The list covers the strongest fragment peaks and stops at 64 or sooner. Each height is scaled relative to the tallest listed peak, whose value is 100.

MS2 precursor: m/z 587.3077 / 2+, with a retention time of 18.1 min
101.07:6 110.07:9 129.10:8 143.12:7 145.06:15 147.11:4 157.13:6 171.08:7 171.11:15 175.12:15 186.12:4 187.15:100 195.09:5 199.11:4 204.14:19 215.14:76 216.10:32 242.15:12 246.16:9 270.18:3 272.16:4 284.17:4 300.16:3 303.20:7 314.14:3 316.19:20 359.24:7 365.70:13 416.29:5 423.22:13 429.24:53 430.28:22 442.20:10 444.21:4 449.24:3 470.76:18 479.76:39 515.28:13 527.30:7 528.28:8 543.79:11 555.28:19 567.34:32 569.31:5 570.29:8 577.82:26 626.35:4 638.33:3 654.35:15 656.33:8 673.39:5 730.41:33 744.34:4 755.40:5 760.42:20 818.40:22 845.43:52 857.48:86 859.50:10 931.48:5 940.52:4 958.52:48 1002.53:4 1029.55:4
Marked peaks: {"845.43": "y7", "958.52": "y8", "479.76": "y8 2+", "730.41": "y6", "216.10": "b3", "567.34": "y5", "430.28": "y4", "470.76": "y8-H2O 2+", "145.06": "b2", "175.12": "y1", "423.22": "y7 2+", "365.70": "y6 2+", "515.28": "y9 2+", "242.15": "int GAL", "543.79": "y10 2+", "110.07": "imm(H)", "246.16": "y2", "359.24": "y3", "284.17": "y5 2+", "444.21": "b5", "1029.55": "y9", "744.34": "b7", "940.52": "y8-H2O", "300.16": "int ALD"}
Assignment: SGALDYHALAR
ID confidence: confident
Modifications: none
Molecular formula: C51H80N16O16
Theoretical neutral mass: 1172.5938 Da
Precursor mass error: +6.0 ppm
Explained intensity: 40%
Backbone bonds with an ion: 10 of 10
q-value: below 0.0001
Source protein: ParA family protein (C3Y92_20505, A0A4P6HR68)
Position in protein: 246-256
Observed mass: 1172.601 Da
Residues the ladder does not order: none
Apparently also in the isolation window: TLTPSEQLVGK (2+), giving y1 147.11, y2 204.14, b2 215.14, y3 303.20, b3 316.19, y4 416.29, y6 673.39, y7 760.42, y8 857.48

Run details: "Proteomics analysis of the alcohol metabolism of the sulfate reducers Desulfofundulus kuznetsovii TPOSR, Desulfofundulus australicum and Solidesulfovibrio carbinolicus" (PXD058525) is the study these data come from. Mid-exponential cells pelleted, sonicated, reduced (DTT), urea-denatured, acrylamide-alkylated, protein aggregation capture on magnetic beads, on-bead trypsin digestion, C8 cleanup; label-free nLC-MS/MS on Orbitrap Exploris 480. The protease here was trypsin. Spectra from Orbitrap Exploris 480, fragmentation method HCD.